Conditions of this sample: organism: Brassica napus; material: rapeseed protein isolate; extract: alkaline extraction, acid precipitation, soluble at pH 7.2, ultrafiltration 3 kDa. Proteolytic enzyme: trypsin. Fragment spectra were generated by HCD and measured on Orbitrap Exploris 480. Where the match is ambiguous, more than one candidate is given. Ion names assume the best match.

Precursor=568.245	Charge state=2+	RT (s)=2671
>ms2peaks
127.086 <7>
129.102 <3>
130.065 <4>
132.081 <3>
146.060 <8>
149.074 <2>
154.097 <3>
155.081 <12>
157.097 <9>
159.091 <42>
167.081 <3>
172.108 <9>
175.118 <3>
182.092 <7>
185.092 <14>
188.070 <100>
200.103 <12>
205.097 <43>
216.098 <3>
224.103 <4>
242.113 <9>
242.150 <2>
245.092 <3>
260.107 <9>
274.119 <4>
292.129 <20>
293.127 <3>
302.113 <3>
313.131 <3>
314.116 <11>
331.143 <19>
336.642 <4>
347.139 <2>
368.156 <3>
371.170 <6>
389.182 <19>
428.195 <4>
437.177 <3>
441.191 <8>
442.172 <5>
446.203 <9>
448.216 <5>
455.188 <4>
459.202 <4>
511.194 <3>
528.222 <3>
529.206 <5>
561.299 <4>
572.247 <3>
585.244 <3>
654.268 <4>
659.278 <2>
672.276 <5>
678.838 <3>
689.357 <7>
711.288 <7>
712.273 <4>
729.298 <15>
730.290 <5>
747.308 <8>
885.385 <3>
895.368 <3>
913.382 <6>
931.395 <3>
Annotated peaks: 127.086 is GP-CO internal; 155.081 is GP internal; 157.097 is PS-CO internal; 159.091 is Imm-W; 167.081 is PS-H2O internal; 172.108 is a2; 182.092 is b2-H2O; 185.092 is PS internal; 200.103 is b2; 205.097 is y1; 216.098 is QS internal; 224.103 is SGP-H2O internal; 242.113 is SGP internal; 260.107 is MQ internal; 274.119 is y2-H2O; 292.129 is y2; 313.131 is b3-H2O; 314.116 is b3-NH3; 331.143 is b3; 347.139 is MQS internal; 371.170 is y3-H2O; 389.182 is y3; 428.195 is y4-H2O; 441.191 is b4-H2O; 442.172 is b4-NH3; 446.203 is y4; 459.202 is b4; 528.222 is b5-H2O; 529.206 is b5-NH3; 572.247 is y6-H2O; 585.244 is b6-H2O; 659.278 is y7-H2O; 672.276 is b7-H2O; 729.298 is b8-H2O; 747.308 is b8; 913.382 is b10-H2O; 931.395 is b10
Likeliest peptide: QAMQSGSGPSW, 99%
Mods: none | Theoretical neutral mass: 1134.4764 Da | Intensity explained: 64% | Backbone bonds with an ion: 7 of 10 | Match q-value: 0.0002 | Order not shown by the fragments: Q1-A2, S5-S7